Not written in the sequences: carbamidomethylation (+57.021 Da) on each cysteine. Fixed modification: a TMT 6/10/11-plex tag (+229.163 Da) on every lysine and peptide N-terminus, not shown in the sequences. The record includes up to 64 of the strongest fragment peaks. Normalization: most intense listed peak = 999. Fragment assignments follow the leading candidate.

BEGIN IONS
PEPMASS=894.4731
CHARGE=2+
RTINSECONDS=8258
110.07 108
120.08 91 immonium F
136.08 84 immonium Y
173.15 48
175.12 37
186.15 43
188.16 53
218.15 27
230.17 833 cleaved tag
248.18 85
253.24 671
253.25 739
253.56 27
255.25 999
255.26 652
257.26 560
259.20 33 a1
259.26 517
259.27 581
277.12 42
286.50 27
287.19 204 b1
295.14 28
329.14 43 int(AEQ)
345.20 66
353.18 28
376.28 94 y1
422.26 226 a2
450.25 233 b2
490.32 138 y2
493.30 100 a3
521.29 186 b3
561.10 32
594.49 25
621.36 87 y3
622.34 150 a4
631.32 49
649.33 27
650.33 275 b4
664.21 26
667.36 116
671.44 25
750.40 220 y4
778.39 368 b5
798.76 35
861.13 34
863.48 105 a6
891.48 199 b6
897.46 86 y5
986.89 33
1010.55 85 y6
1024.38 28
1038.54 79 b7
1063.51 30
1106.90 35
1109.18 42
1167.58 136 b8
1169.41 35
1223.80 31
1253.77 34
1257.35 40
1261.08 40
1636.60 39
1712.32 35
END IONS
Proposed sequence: GYAEQLFEMNK [99%]
Explained intensity: 40%
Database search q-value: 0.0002
Taxon: Mytilus galloprovincialis
Precursor neutral mass: 1786.932 Da
Order not fixed by the main ion series: none

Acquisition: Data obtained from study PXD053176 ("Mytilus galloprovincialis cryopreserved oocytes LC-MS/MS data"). Biological source: Mytilus galloprovincialis. Recorded for this sample: material: oocytes; multiplexed conditions: seawater control, DMSO 1.5 M, ethylene glycol 1.5 M, each cryoprotectant with flash freezing or monitored slow freezing; fraction: 5. Proteolysis: trypsin. Instrument of acquisition: LTQ Orbitrap Elite.